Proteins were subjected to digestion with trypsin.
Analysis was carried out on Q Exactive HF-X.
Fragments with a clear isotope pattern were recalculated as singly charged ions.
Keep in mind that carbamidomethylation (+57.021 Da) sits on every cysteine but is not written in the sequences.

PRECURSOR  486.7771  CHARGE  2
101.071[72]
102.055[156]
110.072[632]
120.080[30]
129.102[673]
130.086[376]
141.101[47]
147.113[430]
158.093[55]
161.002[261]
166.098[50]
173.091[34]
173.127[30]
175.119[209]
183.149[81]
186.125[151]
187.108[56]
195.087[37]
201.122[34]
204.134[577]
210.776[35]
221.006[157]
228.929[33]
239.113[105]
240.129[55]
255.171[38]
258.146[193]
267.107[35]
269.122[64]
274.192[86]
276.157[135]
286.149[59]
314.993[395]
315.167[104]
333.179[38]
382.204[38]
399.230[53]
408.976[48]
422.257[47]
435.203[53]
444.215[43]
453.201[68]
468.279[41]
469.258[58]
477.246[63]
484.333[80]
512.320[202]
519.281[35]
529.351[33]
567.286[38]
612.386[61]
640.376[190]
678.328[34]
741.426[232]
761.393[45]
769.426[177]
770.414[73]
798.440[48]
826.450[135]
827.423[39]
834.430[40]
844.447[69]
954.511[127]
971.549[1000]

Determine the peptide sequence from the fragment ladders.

The precursor sits at m/z 486.7771 with charge 2+, so the neutral mass is 971.540 Da.

In the y series, reading runs from the C-terminus and begins at water plus a proton (19.018):
y1 147.113: +128.095 = K
y2 204.134: +57.021 = G
y3 333.179: +129.045 = E
Gap from the last y ion to MH+: 639.37 = a gap, left open

The b series is read from the N-terminus and starts from a proton (1.007):
b2 286.149: +285.142 = possibly E + R, or V + W
b3 399.230: +113.081 = L/I
b4 512.320: +113.090 = L/I
b5 640.376: +128.056 = Q
b6 769.426: +129.050 = E
b7 826.450: +57.024 = G
Last b -> MH+ - H2O (whole peptide): 128.09 = K

Result: [gap 285.142]LLQEGK, incomplete where a mass is shown. L stands for leucine or isoleucine, which have the same mass.

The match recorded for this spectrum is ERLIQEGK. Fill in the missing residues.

285.142 = ER (calculated 285.144)
The whole peptide comes to 971.540 Da, against 971.540 measured.

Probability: 99%
Annotated peaks: 147.113 [y1], 204.134 [y2], 333.179 [y3], 422.257 [y7++], 286.149 [b2], 399.230 [b3], 512.320 [b4], 640.376 [b5], 769.426 [b6], 826.450 [b7], 129.102 [y1-H2O], 130.086 [y1-NH3], 186.125 [y2-H2O], 187.108 [y2-NH3], 315.167 [y3-H2O], 444.215 [y4-NH3], 269.122 [b2-NH3], 382.204 [b3-NH3], 102.055 [a1], 612.386 [a5], 741.426 [a6], 101.071 [imm(Q)]